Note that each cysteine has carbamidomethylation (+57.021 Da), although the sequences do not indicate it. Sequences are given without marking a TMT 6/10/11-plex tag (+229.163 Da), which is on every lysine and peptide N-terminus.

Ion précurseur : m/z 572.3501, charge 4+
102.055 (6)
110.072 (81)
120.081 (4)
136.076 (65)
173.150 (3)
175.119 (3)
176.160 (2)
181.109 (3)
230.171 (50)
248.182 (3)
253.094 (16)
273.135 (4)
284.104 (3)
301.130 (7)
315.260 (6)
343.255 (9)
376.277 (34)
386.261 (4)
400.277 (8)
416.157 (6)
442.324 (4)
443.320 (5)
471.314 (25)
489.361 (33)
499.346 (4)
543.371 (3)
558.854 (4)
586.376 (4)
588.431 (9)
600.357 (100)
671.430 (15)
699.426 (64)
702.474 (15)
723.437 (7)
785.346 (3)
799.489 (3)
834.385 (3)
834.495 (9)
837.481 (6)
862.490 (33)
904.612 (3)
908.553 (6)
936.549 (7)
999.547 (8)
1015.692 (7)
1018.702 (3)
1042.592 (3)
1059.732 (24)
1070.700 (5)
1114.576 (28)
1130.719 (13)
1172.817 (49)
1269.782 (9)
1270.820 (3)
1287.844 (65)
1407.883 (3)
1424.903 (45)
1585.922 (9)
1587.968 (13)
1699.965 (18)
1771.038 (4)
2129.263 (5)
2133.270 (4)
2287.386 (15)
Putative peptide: IGAEVYHN[+0.9840]LKNVIK
Reliability: 99%
Not ruled out: none found
Modifications: deamidation on N8; Calculated monoisotopic mass: 2285.3716 Da; Error: -0.1 ppm; Share of listed intensity explained: 84%; Species: Homo sapiens; Precursor neutral mass: 2285.371 Da
Ions assigned:
376.277,y1 +K
489.361,y2 +I
588.431,y3 +V
702.474,y4 +N
1059.732,y5 +K
1172.817,y6 +L
1287.844,y7 +N[+0.9840]
1424.903,y8 +H
1587.968,y9 +Y
343.255,b1 +I
400.277,b2 +G
471.314,b3 +A
600.357,b4 +E
699.426,b5 +V
862.490,b6 +Y
999.547,b7 +H
1114.576,b8 +N[+0.9840]
1270.820,y7-NH3
1407.883,y8-NH3
315.260,a1
443.320,a3
671.430,a5
834.495,a6
253.094,int. HN[+0.9840]
273.135,int. YH-CO
301.130,int. YH
416.157,int. YHN[+0.9840]
586.376,int. N[+0.9840]LK
723.437,int. HN[+0.9840]LK
102.055,immonium E
110.072,immonium H
136.076,immonium Y
230.171,cleaved tag

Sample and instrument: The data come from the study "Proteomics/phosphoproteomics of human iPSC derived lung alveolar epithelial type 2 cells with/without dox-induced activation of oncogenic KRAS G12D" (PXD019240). The sample is from Homo sapiens. Recorded for this sample: strain: iPSC line with NKX2-1 GFP and SFTPC tdTomato reporters; material: iPSC-derived alveolar epithelial type 2 cells; genotype: doxycycline-inducible KRAS G12D in AAVS1; extract: whole proteome; tmt mix: doxycycline vs vehicle. The proteins underwent trypsin digestion. Run on Q Exactive HF-X. Where isotope peaks gave a fragment's charge, it was converted to its singly charged m/z.